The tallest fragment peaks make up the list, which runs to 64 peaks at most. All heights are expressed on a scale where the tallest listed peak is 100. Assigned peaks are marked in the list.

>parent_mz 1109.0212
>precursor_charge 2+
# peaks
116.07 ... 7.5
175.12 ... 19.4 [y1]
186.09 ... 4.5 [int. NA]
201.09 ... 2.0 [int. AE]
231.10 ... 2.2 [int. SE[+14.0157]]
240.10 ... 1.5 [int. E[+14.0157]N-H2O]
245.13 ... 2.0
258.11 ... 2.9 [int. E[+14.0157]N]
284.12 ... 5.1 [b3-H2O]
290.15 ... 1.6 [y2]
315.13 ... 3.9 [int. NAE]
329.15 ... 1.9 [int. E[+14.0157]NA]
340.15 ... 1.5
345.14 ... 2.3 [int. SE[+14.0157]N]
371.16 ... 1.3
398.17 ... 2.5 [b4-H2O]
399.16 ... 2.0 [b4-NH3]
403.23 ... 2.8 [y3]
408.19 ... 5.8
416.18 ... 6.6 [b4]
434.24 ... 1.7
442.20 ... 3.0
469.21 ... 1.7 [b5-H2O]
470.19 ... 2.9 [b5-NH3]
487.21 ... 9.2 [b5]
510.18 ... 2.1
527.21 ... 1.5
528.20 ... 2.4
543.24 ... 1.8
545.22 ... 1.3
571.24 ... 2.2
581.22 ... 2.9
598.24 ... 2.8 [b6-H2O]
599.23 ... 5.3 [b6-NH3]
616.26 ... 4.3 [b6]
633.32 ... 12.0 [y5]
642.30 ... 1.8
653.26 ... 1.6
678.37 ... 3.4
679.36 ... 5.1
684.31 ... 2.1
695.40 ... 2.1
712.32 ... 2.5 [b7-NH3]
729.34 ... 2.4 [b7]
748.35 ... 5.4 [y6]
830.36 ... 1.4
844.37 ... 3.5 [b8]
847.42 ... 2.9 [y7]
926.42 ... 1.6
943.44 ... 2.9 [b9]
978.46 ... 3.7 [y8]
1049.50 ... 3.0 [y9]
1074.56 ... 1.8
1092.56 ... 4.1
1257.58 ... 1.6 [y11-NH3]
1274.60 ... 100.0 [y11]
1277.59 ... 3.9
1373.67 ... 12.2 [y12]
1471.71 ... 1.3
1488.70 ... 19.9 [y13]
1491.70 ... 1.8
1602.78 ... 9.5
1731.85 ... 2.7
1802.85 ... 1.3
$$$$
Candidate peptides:
#1 ASE[+14.0157]NAEIDVPQAMVDTELDR (85%)
Chemical formula: C91H149N25O37S; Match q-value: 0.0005; Source protein: Trigger factor (tig, P80698); Species: Bacillus subtilis

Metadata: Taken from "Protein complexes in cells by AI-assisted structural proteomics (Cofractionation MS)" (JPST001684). Sample species: Bacillus subtilis subsp. subtilis str. 168. Conditions of this sample: strain: 168. Protease for the digest: trypsin. Note that the instrument was Q Exactive.